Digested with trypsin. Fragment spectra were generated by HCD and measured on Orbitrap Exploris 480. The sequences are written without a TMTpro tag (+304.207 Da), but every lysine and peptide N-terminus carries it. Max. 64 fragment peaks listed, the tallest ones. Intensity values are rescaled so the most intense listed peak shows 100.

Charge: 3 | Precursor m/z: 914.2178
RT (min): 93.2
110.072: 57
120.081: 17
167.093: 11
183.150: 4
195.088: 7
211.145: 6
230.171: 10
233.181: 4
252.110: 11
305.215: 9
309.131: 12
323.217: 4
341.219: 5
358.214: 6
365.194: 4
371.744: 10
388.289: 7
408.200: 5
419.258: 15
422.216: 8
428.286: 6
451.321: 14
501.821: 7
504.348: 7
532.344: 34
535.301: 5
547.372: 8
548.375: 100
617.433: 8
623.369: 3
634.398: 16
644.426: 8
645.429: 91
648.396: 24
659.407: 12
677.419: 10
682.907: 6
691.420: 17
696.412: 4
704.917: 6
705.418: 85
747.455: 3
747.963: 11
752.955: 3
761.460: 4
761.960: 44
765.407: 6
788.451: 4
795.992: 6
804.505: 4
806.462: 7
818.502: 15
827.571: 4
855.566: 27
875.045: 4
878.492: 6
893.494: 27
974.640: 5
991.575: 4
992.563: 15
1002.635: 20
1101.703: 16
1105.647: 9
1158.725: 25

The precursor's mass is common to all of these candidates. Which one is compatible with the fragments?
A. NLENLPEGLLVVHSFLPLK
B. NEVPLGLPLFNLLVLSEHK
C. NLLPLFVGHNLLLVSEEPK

Answer C: NLLPLFVGHNLLLVSEEPK. Looking at matched b and y ions, we get 3 for A, 2 for B and 19 for C.

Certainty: 0.99
Fragment ions:
548.38: y2+
645.43: b3+
705.42: b10++
110.07: imm H
761.96: b11++
532.34: b2+
893.49: y5+
855.57: b5+
1158.73: b8+
648.40: b9++
1002.64: b6+
120.08: imm F
1101.70: b7+
419.26: b1+
818.50: b12++
992.56: y6+
451.32: y1+
309.13: int GHN
659.41: y3-H2O+
167.09: int GH-CO
252.11: int HN
677.42: y3+
305.22: cleaved tag
1105.65: y7+
617.43: a3+
422.22: int GHNL
195.09: int GH
504.35: a2+
806.46: y4+
358.21: int PLF
211.15: int LP
974.64: a6+
408.20: int VGHN
341.22: int NLL
991.58: y15-NH3++
696.41: b10-H2O++
365.19: int HNL
827.57: a5+
875.05: b13++
788.45: y4-H2O+
183.15: int LP-CO
752.96: b11-H2O++